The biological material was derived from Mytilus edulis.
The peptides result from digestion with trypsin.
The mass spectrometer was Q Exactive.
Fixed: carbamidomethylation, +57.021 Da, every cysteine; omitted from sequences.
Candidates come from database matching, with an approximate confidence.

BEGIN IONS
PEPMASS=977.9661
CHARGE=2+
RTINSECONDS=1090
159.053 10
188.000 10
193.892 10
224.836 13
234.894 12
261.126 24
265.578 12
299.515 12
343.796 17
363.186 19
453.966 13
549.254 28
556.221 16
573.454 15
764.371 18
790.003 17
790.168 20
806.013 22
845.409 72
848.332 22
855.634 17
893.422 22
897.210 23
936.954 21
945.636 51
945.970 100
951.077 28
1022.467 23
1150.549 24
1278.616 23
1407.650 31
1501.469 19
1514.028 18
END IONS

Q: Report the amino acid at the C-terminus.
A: That is lysine (K).

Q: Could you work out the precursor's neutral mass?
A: 1953.918 Da, obtained as 2 × (m/z − 1.00728).

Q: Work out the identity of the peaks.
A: 261.126 b2, 363.186 y3, 549.254 y5, 764.371 y7, 893.422 y8, 945.970 p-CH4SO^2, 1022.467 y9, 1150.549 y10, 1278.616 y11, 1407.650 y12

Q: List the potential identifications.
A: IM(+15.99)SSLEQKEESKGESEK, 99%